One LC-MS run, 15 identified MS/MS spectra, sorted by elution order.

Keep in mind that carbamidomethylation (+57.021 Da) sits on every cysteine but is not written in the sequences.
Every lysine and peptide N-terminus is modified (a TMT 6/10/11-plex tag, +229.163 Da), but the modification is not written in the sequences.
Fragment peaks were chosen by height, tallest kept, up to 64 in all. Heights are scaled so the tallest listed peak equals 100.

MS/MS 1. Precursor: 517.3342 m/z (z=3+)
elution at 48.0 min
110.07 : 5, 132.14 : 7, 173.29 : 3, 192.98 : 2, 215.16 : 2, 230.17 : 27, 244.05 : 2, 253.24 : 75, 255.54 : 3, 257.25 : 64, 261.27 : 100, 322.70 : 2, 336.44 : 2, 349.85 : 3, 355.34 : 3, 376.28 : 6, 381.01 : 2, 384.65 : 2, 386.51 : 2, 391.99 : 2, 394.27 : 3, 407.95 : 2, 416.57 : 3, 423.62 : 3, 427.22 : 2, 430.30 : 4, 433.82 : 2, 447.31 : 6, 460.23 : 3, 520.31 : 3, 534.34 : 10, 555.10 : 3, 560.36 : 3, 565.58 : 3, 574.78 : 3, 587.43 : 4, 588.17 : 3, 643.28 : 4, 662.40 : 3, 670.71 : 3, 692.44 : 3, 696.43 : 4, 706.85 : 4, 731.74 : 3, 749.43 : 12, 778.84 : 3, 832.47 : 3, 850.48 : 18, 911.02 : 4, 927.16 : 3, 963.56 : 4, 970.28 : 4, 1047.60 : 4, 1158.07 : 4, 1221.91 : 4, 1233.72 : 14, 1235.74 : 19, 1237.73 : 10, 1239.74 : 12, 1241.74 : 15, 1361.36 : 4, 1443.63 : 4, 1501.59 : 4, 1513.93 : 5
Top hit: KITSQSAK
Reliability: 90%
Molecular formula: C60[13C]12H127N14[15N]3O19 | Precursor neutral mass: 1548.981 Da
Fragment matches: 230.17 (cleaved tag), 850.48 (y6), 749.43 (y5), 534.34 (y3), 447.31 (y2), 376.28 (y1), 963.56 (y7), 587.43 (b1), 832.47 (y6-H2O), 662.40 (y4), 322.70 (y4-H2O^2)

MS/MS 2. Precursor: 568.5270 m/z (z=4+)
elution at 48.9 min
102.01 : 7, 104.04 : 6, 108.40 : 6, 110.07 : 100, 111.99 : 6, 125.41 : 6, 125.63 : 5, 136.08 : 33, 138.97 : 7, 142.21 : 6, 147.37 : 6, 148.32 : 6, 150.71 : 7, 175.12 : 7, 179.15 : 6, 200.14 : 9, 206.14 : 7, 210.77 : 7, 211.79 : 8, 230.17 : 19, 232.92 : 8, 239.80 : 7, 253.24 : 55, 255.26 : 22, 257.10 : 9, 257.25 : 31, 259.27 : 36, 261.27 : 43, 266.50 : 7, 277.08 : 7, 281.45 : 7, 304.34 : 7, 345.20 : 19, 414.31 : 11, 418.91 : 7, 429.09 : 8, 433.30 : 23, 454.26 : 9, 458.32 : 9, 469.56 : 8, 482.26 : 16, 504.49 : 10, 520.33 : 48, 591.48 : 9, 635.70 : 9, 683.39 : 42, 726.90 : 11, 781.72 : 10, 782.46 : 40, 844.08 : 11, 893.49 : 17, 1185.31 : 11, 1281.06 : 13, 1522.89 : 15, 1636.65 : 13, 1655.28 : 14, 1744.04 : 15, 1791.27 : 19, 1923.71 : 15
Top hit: DHSCASSSYHQVYSGK
Reliability: 90%
Molecular formula: C91[13C]8H149N25[15N]2O32S | Source protein: Peroxidase (MGAL_10B059459, A0A8B6GSJ9) | Organism: Mytilus galloprovincialis | Precursor neutral mass: 2270.079 Da
Fragment matches: 110.07 (immonium H), 520.33 (y3), 683.39 (y4), 782.46 (y5), 136.08 (immonium Y), 433.30 (y2), 230.17 (cleaved tag), 345.20 (b1), 893.49 (y6-NH3), 482.26 (b2), 454.26 (a2)

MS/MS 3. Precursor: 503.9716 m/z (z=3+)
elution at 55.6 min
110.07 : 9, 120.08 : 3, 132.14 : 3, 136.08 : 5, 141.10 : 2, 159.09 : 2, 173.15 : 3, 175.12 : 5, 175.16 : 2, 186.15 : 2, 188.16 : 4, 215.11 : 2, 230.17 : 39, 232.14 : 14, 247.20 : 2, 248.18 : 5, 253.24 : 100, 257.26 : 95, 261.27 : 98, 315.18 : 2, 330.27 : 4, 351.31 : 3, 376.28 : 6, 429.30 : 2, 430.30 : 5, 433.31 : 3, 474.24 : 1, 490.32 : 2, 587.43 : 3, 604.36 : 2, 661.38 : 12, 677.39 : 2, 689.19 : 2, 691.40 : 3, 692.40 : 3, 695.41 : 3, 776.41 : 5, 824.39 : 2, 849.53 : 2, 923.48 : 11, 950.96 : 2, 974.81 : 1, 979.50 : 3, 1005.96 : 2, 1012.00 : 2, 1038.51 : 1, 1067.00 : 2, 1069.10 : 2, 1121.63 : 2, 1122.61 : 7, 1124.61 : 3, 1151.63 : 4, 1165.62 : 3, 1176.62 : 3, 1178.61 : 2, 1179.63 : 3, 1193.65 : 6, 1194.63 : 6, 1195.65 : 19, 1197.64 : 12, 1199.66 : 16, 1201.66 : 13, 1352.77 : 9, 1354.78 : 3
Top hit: KFDGGGNK
Reliability: 90%
Molecular formula: C59[13C]12H115N14[15N]3O18 | Source protein: Putative transcription factor (MGAL_10B005941, A0A8B6G567) | Organism: Mytilus galloprovincialis | Precursor neutral mass: 1508.893 Da
Fragment matches: 230.17 (cleaved tag), 661.38 (y5), 923.48 (y7), 376.28 (y1), 776.41 (y6), 120.08 (immonium F), 587.43 (b1), 849.53 (b3), 490.32 (y2), 604.36 (y4)

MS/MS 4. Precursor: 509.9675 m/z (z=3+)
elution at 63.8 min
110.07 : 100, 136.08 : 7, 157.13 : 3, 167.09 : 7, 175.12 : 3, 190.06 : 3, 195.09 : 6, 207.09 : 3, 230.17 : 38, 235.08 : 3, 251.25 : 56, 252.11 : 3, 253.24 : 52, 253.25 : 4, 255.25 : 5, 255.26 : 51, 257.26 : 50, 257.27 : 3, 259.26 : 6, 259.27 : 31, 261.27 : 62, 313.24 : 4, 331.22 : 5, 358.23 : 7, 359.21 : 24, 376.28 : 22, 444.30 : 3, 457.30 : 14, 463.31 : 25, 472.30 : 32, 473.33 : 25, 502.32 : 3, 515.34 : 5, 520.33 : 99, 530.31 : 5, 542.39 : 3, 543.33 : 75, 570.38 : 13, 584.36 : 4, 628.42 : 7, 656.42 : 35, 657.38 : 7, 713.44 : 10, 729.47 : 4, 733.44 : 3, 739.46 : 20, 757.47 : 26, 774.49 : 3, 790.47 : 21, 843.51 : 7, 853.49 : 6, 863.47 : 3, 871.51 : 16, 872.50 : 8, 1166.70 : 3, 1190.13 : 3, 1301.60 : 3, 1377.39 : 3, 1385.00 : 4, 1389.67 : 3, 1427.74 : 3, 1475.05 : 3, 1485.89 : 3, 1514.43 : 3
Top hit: EIALTNHGSK
Reliability: 99%
Molecular formula: C61[13C]8H116N16[15N]2O20 | Source protein: Calponin-homology (CH) domain-containing protein (MGAL_10B049291, A0A8B6DES3) | Organism: Mytilus galloprovincialis | Precursor neutral mass: 1526.881 Da
Fragment matches: 110.07 (immonium H), 520.33 (y3), 543.33 (b3), 230.17 (cleaved tag), 656.42 (b4), 472.30 (b2), 757.47 (b5), 463.31 (y2), 359.21 (b1), 376.28 (y1), 739.46 (b5-H2O), 871.51 (b6), 167.09 (int(HG-CO)), 628.42 (a4), 195.09 (int(HG)), 853.49 (b6-H2O), 515.34 (a3), 331.22 (a1), 729.47 (a5), 444.30 (a2), 252.11 (int(NH)), 502.32 (y3-H2O)

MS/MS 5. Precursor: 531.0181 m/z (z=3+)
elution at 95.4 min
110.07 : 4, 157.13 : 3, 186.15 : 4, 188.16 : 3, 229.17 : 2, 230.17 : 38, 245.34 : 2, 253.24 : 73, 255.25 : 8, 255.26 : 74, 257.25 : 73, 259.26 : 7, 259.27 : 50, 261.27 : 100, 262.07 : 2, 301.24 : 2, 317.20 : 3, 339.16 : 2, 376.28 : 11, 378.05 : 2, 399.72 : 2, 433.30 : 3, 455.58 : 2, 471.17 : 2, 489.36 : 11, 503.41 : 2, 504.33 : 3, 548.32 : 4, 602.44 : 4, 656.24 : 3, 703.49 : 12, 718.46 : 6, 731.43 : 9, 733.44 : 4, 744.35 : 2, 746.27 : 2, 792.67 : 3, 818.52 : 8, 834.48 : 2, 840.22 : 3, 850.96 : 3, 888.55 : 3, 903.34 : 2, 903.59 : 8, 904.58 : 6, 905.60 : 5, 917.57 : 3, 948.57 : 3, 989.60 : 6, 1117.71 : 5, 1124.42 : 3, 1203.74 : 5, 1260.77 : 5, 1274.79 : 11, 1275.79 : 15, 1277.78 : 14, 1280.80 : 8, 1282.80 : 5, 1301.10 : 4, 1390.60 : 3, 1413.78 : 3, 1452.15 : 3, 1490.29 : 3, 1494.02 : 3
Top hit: SKVDTILK
Reliability: 90%
Molecular formula: C64[13C]12H134N13[15N]3O19 | Precursor neutral mass: 1590.032 Da
Fragment matches: 230.17 (cleaved tag), 703.49 (y4), 489.36 (y2), 376.28 (y1), 818.52 (y5), 989.60 (b5), 602.44 (y3), 317.20 (b1), 888.55 (b4)

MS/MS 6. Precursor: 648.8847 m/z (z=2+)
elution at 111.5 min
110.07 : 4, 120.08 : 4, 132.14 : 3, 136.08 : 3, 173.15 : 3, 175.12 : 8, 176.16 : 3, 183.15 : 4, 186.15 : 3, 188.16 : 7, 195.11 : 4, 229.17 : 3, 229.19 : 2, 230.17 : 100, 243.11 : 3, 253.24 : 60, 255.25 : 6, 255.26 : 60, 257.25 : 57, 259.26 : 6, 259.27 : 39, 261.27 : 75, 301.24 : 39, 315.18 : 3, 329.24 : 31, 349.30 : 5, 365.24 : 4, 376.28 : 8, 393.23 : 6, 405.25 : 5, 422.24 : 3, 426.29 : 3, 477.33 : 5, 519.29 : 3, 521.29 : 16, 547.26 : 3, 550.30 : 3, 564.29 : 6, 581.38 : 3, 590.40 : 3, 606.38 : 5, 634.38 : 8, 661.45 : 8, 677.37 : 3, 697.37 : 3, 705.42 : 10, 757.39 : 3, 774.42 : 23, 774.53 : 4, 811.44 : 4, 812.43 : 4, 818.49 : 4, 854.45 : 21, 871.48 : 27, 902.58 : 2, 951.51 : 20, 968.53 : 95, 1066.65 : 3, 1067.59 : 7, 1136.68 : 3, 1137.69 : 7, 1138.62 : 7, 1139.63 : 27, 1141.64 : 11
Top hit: VPPPINQFR
Reliability: 99%
Molecular formula: C58[13C]4H98N15[15N]O14 | Source protein: 60S ribosomal protein L7a (MGAL_10B087486, A0A8B6FKT0) | Organism: Mytilus galloprovincialis | Precursor neutral mass: 1295.755 Da
Fragment matches: 230.17 (cleaved tag), 968.53 (y8), 301.24 (a1), 329.24 (b1), 871.48 (y7), 774.42 (y6), 854.45 (y7-NH3), 951.51 (y8-NH3), 175.12 (y1), 564.29 (y4), 405.25 (int(PPPI)), 120.08 (immonium F), 426.29 (b2), 550.30 (int(PPINQ)), 547.26 (y4-NH3), 757.39 (y6-NH3), 677.37 (y5), 519.29 (int(PPPIN)), 422.24 (int(PPIN)), 697.37 (int(PPINQF))

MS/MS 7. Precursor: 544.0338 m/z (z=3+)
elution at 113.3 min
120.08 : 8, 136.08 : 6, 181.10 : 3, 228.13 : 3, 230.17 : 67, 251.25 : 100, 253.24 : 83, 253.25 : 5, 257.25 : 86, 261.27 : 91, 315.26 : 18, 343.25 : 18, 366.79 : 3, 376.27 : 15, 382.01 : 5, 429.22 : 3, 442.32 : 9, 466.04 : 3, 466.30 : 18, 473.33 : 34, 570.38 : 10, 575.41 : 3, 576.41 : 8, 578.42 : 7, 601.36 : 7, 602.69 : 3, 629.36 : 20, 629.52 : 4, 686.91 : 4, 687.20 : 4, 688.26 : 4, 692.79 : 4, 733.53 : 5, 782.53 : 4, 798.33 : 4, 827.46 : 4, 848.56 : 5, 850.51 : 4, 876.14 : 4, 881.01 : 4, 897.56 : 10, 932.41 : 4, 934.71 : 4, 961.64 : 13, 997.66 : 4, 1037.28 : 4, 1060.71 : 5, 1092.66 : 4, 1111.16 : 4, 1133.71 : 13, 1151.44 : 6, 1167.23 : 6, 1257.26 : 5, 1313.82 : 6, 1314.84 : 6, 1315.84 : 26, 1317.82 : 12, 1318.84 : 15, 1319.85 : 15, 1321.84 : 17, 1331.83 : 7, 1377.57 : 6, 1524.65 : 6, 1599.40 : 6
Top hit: IVQVLDKK
Reliability: 90%
Molecular formula: C67[13C]12H139N14[15N]3O18 | Source protein: Stress-induced-phosphoprotein 1 (MGAL_10B006565, A0A8B6HJH3) | Organism: Mytilus galloprovincialis | Precursor neutral mass: 1629.080 Da
Fragment matches: 230.17 (cleaved tag), 343.25 (b1), 315.26 (a1), 376.27 (y1), 961.64 (y4), 570.38 (b3), 897.56 (b6), 442.32 (b2), 848.56 (y3), 1060.71 (y5), 733.53 (y2), 782.53 (b5)

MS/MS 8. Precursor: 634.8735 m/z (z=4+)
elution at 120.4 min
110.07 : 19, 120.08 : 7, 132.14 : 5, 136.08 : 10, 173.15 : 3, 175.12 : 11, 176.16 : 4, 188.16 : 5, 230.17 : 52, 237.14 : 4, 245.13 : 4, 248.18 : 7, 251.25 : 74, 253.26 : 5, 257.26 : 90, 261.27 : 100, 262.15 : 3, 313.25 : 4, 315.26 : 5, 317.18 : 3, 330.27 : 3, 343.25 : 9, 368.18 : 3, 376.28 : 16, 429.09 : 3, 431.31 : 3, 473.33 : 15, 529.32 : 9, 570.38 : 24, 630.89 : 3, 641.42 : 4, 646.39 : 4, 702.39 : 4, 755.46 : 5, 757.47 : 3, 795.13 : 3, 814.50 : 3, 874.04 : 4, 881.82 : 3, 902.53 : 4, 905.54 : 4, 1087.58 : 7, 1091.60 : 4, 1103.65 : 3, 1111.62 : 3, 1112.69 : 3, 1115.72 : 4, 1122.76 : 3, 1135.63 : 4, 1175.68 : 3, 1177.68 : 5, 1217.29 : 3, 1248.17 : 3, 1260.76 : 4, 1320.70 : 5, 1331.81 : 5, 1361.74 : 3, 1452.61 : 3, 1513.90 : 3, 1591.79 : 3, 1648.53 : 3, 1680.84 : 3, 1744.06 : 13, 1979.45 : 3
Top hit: KIFSEIDADKNQVVSR
Reliability: 90%
Molecular formula: C104[13C]12H193N26[15N]3O33 | Source protein: Sulfhydryl light chain (MGAL_10B035165, A0A8B6BHU6) | Organism: Mytilus galloprovincialis | Precursor neutral mass: 2535.465 Da
Fragment matches: 230.17 (cleaved tag), 175.12 (y1), 120.08 (immonium F), 245.13 (y2-NH3), 702.39 (y6), 646.39 (b7^2), 262.15 (y2)

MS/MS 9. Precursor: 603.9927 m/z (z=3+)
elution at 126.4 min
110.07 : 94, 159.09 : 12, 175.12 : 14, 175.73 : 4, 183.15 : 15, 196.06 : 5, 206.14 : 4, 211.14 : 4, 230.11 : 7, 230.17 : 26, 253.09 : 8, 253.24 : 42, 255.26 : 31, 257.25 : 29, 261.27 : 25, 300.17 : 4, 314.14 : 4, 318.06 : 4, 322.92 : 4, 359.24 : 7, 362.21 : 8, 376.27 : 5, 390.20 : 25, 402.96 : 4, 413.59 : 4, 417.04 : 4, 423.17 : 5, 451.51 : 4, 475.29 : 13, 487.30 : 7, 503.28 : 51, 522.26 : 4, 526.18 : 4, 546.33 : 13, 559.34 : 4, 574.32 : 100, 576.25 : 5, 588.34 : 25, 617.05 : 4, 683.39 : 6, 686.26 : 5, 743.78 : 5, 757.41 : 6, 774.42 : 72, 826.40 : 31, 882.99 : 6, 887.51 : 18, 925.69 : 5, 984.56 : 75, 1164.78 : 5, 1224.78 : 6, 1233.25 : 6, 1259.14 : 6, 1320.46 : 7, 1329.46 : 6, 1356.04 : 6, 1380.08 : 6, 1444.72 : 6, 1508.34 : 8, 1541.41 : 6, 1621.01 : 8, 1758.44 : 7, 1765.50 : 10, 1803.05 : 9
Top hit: CLAHDPIWTQLAR
Reliability: 99%
Molecular formula: C78[13C]4H129N22[15N]O21S | Source protein: FAD dependent oxidoreductase domain-containing protein (MGAL_10B088719, A0A8B6E619) | Organism: Mytilus galloprovincialis | Precursor neutral mass: 1808.956 Da
Fragment matches: 574.32 (b3), 110.07 (immonium H), 984.56 (y8), 774.42 (y6), 503.28 (b2), 826.40 (b5), 230.17 (cleaved tag), 588.34 (y5), 390.20 (b1), 887.51 (y7), 183.15 (int(PI-CO)), 175.12 (y1), 546.33 (a3), 475.29 (a2), 159.09 (immonium W), 362.21 (a1), 253.09 (int(HD)), 359.24 (y3), 487.30 (y4), 230.11 (int(TQ)), 300.17 (int(IW)), 211.14 (int(PI))

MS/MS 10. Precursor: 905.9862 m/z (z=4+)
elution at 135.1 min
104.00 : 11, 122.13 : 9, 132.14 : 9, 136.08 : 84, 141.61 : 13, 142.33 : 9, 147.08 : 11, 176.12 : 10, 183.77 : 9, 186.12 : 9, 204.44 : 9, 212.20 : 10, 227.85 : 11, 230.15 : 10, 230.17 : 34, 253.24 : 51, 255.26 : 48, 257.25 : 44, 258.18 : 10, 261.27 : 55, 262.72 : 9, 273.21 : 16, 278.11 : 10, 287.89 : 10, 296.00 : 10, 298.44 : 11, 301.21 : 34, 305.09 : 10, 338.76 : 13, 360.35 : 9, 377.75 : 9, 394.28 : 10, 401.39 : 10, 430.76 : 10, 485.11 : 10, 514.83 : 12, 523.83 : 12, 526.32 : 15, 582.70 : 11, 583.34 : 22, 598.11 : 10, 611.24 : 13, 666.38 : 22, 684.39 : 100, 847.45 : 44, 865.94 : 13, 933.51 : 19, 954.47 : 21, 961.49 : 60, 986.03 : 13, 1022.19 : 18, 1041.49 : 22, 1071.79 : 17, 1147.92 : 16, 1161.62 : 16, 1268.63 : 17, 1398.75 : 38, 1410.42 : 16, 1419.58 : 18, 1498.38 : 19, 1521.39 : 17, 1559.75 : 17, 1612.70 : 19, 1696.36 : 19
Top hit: APGAGTYNVTEPSIYKDKSPLYSMTSR
Reliability: 90%
Molecular formula: C153[13C]12H261N36[15N]3O49S | Source protein: Outer dense fiber protein 3 (MGAL_10B080979, A0A8B6DGA0) | Organism: Mytilus galloprovincialis | Precursor neutral mass: 3619.916 Da
Fragment matches: 684.39 (b6), 136.08 (immonium Y), 961.49 (b8), 847.45 (b7), 1398.75 (y10), 301.21 (b1), 230.17 (cleaved tag), 583.34 (b5), 666.38 (b6-H2O), 1041.49 (y9), 954.47 (y8), 1161.62 (b10), 273.21 (a1), 526.32 (b4)

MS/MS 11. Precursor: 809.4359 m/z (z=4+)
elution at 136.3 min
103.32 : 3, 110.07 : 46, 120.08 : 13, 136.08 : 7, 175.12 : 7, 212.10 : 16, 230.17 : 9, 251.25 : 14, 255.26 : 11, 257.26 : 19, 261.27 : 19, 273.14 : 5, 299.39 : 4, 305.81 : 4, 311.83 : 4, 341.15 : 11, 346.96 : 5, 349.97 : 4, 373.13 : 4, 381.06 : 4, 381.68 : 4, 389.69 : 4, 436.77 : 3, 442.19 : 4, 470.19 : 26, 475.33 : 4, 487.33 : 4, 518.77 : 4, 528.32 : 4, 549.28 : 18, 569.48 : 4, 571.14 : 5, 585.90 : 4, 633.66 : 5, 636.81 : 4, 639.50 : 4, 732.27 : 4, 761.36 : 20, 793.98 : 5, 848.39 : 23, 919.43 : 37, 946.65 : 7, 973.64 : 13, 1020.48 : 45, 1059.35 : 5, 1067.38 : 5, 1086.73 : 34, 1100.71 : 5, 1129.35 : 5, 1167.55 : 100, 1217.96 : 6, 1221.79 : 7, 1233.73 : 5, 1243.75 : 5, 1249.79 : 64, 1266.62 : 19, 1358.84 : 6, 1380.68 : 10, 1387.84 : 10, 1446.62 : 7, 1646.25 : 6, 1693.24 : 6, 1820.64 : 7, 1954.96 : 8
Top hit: KVTSVIYHPNEELVFTASPDCTIR
Reliability: 90%
Molecular formula: C139[13C]8H234N34[15N]2O43S | Source protein: Pre-mRNA-processing factor 19 (MGAL_10B061151, A0A8B6DEU6) | Organism: Mytilus galloprovincialis | Precursor neutral mass: 3233.714 Da
Fragment matches: 1167.55 (y10), 1249.79 (b7), 110.07 (immonium H), 1020.48 (y9), 919.43 (y8), 1086.73 (b6), 470.19 (int(PNEE)), 848.39 (y7), 761.36 (y6), 1266.62 (y11), 549.28 (y4), 212.10 (int(PN)), 120.08 (immonium F), 973.64 (b5), 341.15 (int(PNE)), 230.17 (cleaved tag), 175.12 (y1), 136.08 (immonium Y), 1221.79 (a7), 373.13 (int(NEE)), 487.33 (b5^2)

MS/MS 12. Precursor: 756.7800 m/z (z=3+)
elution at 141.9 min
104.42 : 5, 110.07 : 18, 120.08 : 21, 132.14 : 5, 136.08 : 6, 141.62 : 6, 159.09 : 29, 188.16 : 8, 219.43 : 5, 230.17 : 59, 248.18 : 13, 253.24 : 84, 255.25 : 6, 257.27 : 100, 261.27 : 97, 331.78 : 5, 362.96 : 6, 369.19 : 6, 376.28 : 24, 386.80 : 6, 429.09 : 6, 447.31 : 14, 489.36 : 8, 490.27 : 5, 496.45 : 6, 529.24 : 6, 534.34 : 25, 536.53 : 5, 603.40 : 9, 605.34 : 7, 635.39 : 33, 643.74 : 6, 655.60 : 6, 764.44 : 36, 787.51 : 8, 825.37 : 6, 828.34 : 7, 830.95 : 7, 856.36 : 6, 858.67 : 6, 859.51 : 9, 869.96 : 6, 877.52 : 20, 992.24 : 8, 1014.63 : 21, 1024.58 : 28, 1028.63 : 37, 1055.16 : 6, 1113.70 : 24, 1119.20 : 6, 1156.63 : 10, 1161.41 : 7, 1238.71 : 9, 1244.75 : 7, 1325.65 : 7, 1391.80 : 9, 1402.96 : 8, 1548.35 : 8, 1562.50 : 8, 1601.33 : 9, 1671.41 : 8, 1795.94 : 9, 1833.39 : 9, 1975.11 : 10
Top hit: AKELNVMFIETSAK
Reliability: 99%
Molecular formula: C94[13C]12H177N20[15N]3O28S | Source protein: Ras-related protein Rab-6A (MGAL_10B019254, A0A8B6CTB8) | Organism: Mytilus galloprovincialis | Precursor neutral mass: 2267.318 Da
Fragment matches: 230.17 (cleaved tag), 764.44 (y5), 635.39 (y4), 1024.58 (y7), 534.34 (y3), 376.28 (y1), 1113.70 (b6), 1014.63 (b5), 120.08 (immonium F), 877.52 (y6), 447.31 (y2), 859.51 (y6-H2O), 1391.80 (b8), 787.51 (b3), 1244.75 (b7)

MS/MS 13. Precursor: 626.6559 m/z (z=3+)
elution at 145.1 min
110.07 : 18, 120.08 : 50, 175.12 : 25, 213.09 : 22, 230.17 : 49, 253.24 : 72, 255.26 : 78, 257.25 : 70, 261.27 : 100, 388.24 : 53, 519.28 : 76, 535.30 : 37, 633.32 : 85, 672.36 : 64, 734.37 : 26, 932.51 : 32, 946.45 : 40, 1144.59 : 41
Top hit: SAMNTPDFLHNFVR
Reliability: 99%
Molecular formula: C81[13C]4H129N22[15N]O23S | Precursor neutral mass: 1876.946 Da
Fragment matches: 633.32 (b4), 519.28 (b3), 672.36 (y5), 388.24 (b2), 120.08 (immonium F), 230.17 (cleaved tag), 1144.59 (y9), 946.45 (b7), 535.30 (y4), 932.51 (y7), 734.37 (b5), 175.12 (y1), 213.09 (int(PD)), 110.07 (immonium H)

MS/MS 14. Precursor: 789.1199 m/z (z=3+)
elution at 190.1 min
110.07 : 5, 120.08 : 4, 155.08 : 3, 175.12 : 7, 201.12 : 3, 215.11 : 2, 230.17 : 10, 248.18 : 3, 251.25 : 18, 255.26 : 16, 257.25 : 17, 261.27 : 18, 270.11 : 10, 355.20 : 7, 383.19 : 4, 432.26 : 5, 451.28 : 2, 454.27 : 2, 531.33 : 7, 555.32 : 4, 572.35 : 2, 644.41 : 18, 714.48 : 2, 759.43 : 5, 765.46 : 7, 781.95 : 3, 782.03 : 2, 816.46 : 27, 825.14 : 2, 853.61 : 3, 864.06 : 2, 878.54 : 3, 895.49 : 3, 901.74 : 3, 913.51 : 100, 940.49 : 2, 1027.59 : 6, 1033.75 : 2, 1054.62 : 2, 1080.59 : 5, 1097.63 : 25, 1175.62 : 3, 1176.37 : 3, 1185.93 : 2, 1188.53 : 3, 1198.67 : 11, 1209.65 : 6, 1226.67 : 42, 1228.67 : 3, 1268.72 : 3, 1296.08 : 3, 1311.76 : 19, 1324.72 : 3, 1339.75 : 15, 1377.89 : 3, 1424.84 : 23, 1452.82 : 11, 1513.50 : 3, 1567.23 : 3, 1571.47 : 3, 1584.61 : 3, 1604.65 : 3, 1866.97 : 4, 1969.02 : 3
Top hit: WRPILSDELLPGDIVSIGR
Reliability: 99%
Molecular formula: C105[13C]4H178N27[15N]O30 | Source protein: Cation-transporting ATPase 13A1 (MGAL_10B069168, A0A8B6DZJ4) | Organism: Mytilus galloprovincialis | Precursor neutral mass: 2364.338 Da
Fragment matches: 913.51 (y9), 1226.67 (b8), 816.46 (y8), 1097.63 (b7), 1311.76 (a9), 644.41 (y6), 1339.75 (b9), 230.17 (cleaved tag), 270.11 (int(PGD)), 531.33 (y5), 765.46 (b4-NH3), 175.12 (y1), 1209.65 (b8-NH3), 432.26 (y4), 759.43 (y7), 383.19 (int(LPGD)), 555.32 (b2-NH3), 1268.72 (y12), 878.54 (b5-NH3), 895.49 (y9-H2O), 155.08 (int(PG)), 201.12 (int(LS)), 572.35 (b2), 215.11 (y2-NH3)

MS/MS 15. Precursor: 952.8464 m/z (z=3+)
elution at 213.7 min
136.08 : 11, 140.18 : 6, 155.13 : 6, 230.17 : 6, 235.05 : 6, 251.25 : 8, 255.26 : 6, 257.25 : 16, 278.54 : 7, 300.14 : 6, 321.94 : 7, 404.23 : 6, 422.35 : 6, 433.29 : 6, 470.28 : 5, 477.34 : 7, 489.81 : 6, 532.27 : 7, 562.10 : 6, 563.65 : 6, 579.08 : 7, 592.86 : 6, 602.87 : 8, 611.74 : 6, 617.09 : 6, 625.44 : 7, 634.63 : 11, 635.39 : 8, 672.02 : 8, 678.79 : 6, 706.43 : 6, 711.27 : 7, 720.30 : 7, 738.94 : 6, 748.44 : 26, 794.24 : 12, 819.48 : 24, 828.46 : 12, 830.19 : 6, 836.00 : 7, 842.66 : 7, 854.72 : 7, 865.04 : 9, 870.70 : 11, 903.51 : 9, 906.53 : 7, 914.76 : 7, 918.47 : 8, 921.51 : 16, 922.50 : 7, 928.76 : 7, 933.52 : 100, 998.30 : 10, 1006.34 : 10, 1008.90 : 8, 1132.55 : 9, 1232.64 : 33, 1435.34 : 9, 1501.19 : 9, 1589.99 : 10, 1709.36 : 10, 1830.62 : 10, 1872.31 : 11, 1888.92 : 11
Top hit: LLYEANPMAYLVEQAGGTATTGK
Reliability: 90%
Molecular formula: C122[13C]8H208N28[15N]2O39S | Source protein: D-fructose-1,6-bisphosphate 1-phosphohydrolase (MGAL_10B007825, A0A8B6DL23) | Organism: Mytilus galloprovincialis | Precursor neutral mass: 2855.517 Da
Fragment matches: 933.52 (b6), 1232.64 (b9), 748.44 (b4), 819.48 (b5), 921.51 (y8), 136.08 (immonium Y), 903.51 (y8-H2O), 635.39 (y4), 706.43 (y5), 300.14 (int(PMA)), 433.29 (y2), 230.17 (cleaved tag)

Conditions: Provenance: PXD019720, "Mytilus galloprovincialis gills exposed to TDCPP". This one is from Mytilus galloprovincialis. Experimental condition: run type: fraction series; material: gills; mixed conditions: control, solvent control (acetone) and TDCPP 10 µg/L at 7 and 28 days; extract: high pH reversed-phase peptide fraction; fraction: fraction 7. Digested with trypsin. For these measurements the instrument was LTQ Orbitrap Elite.